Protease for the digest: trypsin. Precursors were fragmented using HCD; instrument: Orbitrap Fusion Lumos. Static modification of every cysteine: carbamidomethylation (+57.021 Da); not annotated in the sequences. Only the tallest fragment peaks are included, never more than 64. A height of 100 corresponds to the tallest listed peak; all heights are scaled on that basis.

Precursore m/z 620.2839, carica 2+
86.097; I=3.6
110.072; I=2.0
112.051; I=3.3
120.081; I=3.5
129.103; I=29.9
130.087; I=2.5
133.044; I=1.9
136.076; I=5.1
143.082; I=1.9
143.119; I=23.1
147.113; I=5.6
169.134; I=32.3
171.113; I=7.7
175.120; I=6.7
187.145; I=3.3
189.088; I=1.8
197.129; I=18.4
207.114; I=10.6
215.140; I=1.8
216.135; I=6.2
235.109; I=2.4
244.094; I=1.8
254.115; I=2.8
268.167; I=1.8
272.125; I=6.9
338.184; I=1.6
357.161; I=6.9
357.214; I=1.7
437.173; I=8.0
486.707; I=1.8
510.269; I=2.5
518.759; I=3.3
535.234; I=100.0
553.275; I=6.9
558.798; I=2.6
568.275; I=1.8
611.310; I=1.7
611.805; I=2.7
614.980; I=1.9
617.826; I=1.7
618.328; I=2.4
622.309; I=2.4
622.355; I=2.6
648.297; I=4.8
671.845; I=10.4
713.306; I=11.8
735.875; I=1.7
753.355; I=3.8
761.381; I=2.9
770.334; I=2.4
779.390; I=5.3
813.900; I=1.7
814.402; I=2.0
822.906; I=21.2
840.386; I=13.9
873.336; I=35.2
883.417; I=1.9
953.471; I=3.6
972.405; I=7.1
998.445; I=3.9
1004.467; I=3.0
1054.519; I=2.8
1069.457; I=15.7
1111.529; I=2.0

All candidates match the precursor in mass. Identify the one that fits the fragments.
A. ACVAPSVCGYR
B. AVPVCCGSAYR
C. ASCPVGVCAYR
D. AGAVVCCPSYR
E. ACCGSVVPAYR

Choice B, AVPVCCGSAYR.

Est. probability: 0.99
Assignments: 133.04 imm(C(cam)), 136.08 imm(Y), 143.12 a2, 169.13 VP-CO internal, 171.11 b2, 175.12 y1, 197.13 VP internal, 207.11 AY-CO internal, 235.11 AY internal, 268.17 b3, 338.18 y2, 357.16 y6²⁺, 437.17 y7²⁺, 486.71 y8²⁺, 535.23 y9²⁺, 553.28 y5, 713.31 y6, 873.34 y7, 972.41 y8, 1069.46 y9